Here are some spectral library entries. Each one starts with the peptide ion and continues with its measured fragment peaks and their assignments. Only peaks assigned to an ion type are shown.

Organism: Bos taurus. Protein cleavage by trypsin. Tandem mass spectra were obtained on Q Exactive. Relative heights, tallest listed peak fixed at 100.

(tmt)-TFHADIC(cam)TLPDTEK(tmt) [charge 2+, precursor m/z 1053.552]
110.072 20.8 [imm(H)] | 230.171 100.0 [cleaved tag] | 303.223 11.5 [a1] | 331.218 35.8 [b1] | 376.277 47.3 [y1] |
450.294 7.8 [a2] | 478.288 26.1 [b2] | 505.321 10.5 [y2] | 587.352 15.6 [a3] | 606.369 42.8 [y3] |
615.347 32.1 [b3] | 686.383 15.5 [b4] | 801.411 55.4 [b5] | 818.447 67.5 [y5] | 914.496 14.2 [b6] |
931.535 9.9 [y6] | 1032.581 9.7 [y7] | 1044.544 14.9 [p-18^2+] | 1157.568 8.1 [b8-18] | 1175.574 8.0 [b8] |
1192.606 14.5 [y8] | 1288.666 12.4 [b9] | 1305.691 13.7 [y9] | 1491.758 7.6 [y11] | 1500.748 8.6 [b11]
Match probability: 0.99

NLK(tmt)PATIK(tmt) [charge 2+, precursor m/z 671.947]
200.140 4.9 [a2] | 230.171 100.0 [cleaved tag] | 376.277 25.6 [y1] | 558.383 11.2 [y6^2+] | 585.394 22.3 [b3] |
590.409 4.9 [y3] | 758.499 37.1 [y5]
Match probability: 0.98